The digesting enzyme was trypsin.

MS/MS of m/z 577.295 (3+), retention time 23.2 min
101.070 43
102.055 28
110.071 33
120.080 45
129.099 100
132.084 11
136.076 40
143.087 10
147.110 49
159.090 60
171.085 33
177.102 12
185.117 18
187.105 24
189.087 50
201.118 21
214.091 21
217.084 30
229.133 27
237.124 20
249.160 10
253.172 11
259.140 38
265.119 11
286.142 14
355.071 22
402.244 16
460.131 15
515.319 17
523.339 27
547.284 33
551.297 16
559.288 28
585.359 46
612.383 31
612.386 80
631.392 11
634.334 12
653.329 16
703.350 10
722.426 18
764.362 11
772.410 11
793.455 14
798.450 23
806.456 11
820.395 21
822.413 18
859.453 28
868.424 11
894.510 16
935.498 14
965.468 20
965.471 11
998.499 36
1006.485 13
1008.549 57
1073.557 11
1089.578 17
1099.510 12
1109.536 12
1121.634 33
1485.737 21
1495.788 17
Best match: SEQTYINTAHPDLLK
Confidence in the match: very strong
Lower-ranked matches: nothing close
Modifications: none
Bonds covered: 8 of 14
Precursor neutral mass: 1728.863 Da
Peak assignments: [(101.070, "imm Q"), (102.055, "imm E"), (110.071, "imm H"), (136.076, "imm Y"), (147.110, "y1"), (189.087, "a2"), (217.084, "b2"), (585.359, "y5"), (634.334, "y11-NH3++"), (722.426, "y6"), (793.455, "y7"), (894.510, "y8"), (1008.549, "y9"), (1121.634, "y10"), (1495.788, "y13-H2O")]